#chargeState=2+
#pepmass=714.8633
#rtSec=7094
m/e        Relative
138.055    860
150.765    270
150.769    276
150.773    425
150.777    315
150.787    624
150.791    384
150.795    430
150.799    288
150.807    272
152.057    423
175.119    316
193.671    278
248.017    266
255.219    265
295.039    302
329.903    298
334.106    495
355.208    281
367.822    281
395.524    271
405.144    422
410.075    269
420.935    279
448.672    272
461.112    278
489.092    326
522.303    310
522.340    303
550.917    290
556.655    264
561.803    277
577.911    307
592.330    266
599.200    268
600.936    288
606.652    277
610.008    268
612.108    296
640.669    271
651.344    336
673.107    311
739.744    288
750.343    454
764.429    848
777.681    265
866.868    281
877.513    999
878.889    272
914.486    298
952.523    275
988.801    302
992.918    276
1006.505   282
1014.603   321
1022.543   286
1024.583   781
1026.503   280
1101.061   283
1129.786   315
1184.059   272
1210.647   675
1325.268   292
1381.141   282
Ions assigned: {"175.119": "y1 +R", "522.303": "y4 +SIF", "651.344": "y5 +E", "764.429": "y6 +L", "877.513": "y7 +L", "1024.583": "y8 +F", "1210.647": "y10 +DA", "334.106": "b3 +AM(+15.99)D", "405.144": "b4 +A"}
Candidate: AM(+15.99)DAFLLESIFR, probability 99%
Elemental formula: C65H101N15O19S
Calculated monoisotopic mass: 1427.7119 Da
Error: +0.1 ppm
Share of listed intensity explained: 23%
Backbone bonds with an ion: 8 of 11
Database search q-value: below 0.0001
Protein: Rubisco LSMT substrate-binding domain-containing protein (CHLRE_16g661350v5, A0A2K3CTJ0)
Residues: 353-364
Residues whose order the peaks leave open: A1-M2, S9-F11

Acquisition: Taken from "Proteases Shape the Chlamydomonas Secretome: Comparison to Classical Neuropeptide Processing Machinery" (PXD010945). Sample species: Chlamydomonas reinhardtii. Experimental condition: material: soluble secretome of mating gametes; extract: SDS-PAGE gel slice, tryptic digest. The digesting enzyme was trypsin. The instrument in this experiment was Orbitrap Fusion.